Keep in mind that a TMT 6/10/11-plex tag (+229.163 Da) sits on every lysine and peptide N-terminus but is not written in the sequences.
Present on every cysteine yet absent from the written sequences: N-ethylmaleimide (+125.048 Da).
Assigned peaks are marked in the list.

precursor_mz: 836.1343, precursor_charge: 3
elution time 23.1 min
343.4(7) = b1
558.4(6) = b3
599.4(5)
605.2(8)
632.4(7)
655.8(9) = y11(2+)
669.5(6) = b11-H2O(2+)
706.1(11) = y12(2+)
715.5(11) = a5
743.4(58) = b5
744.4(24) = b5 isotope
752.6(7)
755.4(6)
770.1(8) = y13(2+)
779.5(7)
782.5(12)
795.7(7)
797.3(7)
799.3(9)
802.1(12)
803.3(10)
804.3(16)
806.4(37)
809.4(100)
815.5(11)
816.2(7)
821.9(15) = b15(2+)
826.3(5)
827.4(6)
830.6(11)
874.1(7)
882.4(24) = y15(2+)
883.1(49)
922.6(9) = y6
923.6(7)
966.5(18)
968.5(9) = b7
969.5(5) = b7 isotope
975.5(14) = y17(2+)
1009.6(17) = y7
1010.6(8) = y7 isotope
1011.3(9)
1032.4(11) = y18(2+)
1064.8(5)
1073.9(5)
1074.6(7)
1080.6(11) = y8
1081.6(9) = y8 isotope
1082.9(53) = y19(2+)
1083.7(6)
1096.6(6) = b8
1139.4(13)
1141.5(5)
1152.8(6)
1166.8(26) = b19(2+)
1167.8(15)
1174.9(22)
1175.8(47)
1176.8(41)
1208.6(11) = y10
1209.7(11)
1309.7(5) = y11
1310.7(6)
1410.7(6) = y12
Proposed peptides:
1) ITNGQPQQTTGAASGGYIKR [0.99]
Modifications: only the fixed ones | Chemical formula: C102[13C]8H182N30[15N]2O34 | Calculated monoisotopic mass: 2505.3705 Da | Precursor mass error: +4.2 ppm | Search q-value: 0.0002 | Observed mass: 2505.381 Da

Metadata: The analysed material came from Mus musculus. Peptides were produced with trypsin as the protease. Spectra were recorded on LTQ Orbitrap Velos using CID fragmentation. Low-resolution MS/MS; allow 0.5 m/z on fragment masses.